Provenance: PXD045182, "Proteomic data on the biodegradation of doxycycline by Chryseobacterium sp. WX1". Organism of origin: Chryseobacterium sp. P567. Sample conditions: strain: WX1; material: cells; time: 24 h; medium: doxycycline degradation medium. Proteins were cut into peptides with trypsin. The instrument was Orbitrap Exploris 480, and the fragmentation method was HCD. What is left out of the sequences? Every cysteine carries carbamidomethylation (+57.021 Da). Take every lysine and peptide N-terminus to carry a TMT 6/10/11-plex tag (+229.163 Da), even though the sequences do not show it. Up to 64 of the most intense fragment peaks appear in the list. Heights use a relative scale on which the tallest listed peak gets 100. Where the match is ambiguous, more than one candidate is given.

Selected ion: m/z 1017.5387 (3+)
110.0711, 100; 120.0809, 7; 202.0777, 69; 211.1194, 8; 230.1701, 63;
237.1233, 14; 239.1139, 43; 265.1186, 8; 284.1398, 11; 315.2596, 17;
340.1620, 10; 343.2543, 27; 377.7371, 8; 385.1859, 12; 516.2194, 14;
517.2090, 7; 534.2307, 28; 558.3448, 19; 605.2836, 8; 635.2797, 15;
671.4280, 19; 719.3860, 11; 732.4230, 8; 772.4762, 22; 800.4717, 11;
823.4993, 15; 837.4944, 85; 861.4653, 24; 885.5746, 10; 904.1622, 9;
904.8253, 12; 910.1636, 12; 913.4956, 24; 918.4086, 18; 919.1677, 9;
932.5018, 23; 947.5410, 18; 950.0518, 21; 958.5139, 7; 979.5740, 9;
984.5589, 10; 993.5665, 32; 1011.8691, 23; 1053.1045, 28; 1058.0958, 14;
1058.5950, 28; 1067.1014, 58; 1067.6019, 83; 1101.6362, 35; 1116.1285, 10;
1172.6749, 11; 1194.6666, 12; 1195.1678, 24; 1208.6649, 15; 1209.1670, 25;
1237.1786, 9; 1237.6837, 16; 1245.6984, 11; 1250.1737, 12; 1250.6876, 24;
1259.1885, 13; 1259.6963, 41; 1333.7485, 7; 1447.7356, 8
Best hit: LGGTITLTDASGKPQSFPWTHTYN (0.99)
Theoretical neutral mass: 3049.5915 Da | Precursor error: +0.9 ppm | Matched intensity: 70% | Backbone bonds with an ion: 13 of 23 | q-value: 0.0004 | Peptide ends: one end was not made by the enzyme | Residues the ladder does not order: G2-T4, L7-D9, G12-K13, P14-Q15, P18-W19, H21-N24
Peak assignments: 110.0711 immonium H, 837.4944 b_13++, 1067.6019 b_17++ iso1, 230.1701 cleaved tag, 1067.1014 b_17++, 239.1139 int(TH), 1259.6963 b_11, 1101.6362 b_9, 993.5665 b_16++, 534.2307 y_4, 1058.5950 b_17-NH3++, 343.2543 b_1, 1209.1670 b_19++ iso1, 1250.6876 b_20-NH3++, 1011.8691 prec-NH3+++, 772.4762 b_6, 950.0518 b_15++, 671.4280 b_5, 558.3448 b_4, 918.4086 y_7, 315.2596 a_1, 1208.6649 b_19++, 635.2797 y_5, 516.2194 y_4-H2O, 1058.0958 b_17-H2O++, 237.1233 int(TY-CO), 1259.1885 b_20++, 385.1859 int(PWT), 1172.6749 b_10, 284.1398 int(PW), 340.1620 int(THT), 984.5589 b_16-H2O++, 211.1194 int(TH-CO), 265.1186 int(TY), 517.2090 y_4-NH3, 120.0809 immonium F